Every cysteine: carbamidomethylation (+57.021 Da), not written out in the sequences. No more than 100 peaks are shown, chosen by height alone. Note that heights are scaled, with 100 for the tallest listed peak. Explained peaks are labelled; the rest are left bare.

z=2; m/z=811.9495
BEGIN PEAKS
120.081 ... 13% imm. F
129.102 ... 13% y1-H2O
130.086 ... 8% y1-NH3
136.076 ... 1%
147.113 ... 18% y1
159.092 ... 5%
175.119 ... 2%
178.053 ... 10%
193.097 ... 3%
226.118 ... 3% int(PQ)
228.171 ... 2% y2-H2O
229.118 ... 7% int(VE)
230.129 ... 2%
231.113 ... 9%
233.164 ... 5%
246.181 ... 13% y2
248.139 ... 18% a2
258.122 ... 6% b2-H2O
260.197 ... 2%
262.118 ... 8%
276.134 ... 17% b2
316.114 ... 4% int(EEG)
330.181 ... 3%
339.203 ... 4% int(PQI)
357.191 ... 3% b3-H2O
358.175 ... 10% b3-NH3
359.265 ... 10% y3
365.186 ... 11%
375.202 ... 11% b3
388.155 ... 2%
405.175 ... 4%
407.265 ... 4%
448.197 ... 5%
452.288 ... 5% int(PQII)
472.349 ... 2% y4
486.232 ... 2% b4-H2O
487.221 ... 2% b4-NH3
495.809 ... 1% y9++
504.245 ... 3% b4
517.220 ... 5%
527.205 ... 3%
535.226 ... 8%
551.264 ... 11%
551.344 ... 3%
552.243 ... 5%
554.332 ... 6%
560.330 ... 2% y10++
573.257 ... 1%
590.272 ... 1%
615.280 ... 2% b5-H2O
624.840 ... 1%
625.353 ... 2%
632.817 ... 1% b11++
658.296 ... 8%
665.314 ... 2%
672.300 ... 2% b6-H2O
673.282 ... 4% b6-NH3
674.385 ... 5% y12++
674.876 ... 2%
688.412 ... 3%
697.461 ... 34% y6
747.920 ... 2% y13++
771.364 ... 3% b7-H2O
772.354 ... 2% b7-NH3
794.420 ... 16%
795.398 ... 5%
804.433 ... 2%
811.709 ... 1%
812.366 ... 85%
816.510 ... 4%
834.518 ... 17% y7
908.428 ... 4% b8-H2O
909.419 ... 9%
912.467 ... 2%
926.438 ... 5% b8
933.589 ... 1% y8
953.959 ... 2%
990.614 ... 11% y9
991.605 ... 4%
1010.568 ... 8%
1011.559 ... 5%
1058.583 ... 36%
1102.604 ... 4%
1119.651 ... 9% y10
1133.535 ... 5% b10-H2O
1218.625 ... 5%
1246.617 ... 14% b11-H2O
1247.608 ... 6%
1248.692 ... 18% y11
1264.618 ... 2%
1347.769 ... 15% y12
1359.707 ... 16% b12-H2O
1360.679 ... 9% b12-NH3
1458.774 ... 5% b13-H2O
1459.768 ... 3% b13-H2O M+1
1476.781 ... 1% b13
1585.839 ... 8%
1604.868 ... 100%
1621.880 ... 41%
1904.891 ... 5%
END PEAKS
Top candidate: QFVEEGVHPQIIVK
Reliability: secure, 99%
Other candidates: none
Elemental formula: C75H119N19O21 | Error: +1.0 ppm | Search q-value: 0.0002 | Measured neutral mass: 1621.884 Da | Residues whose order the peaks leave open: P9-Q10

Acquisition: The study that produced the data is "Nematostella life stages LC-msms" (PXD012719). Sample organism: Nematostella vectensis. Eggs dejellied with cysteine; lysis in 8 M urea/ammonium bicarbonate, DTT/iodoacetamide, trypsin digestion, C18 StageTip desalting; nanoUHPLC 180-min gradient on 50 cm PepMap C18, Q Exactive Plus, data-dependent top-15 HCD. Cleaved with trypsin. Fragment m/z values are singly charged equivalents where a charge could be assigned, and as recorded otherwise.